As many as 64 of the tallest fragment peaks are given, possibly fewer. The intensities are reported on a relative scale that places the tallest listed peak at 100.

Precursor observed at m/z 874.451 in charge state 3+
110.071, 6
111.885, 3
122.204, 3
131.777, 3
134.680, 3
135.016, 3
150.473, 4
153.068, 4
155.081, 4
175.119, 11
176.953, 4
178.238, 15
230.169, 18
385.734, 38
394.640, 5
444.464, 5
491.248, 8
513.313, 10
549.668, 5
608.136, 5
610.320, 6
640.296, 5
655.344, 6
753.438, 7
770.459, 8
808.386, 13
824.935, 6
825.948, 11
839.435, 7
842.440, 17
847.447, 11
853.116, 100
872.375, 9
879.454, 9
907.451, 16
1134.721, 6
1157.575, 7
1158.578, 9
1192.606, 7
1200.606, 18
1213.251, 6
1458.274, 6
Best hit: [TMT6plex]-TC[Carbamidomethyl]FSM[Oxidation]VPAVQQELDTRPQLR, probability 90%
Elemental formula: C109[13C]4H186N31[15N]O35S2; Matched intensity: 57%; Cleavages seen: 6 of 19; Order taken from the database: T1-C2, F3-M5, P7-D14, T15-R16, P17-L19
Annotation: 175.119 -> y1, 230.169 -> tag ion, 385.734 -> y6^2, 491.248 -> b2, 513.313 -> y4, 610.320 -> a3, 753.438 -> y6-NH3, 770.459 -> y6, 808.386 -> b5-CH4SO, 825.948 -> y14^2, 853.116 -> prec-CH4SO^3, 872.375 -> b5, 907.451 -> b6-CH4SO

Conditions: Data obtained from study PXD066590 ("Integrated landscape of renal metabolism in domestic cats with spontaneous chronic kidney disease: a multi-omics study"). Derived from Felis catus. Recorded for this sample: material: kidney cortex. enzyme=trypsin. Spectra were acquired on Orbitrap Fusion Lumos.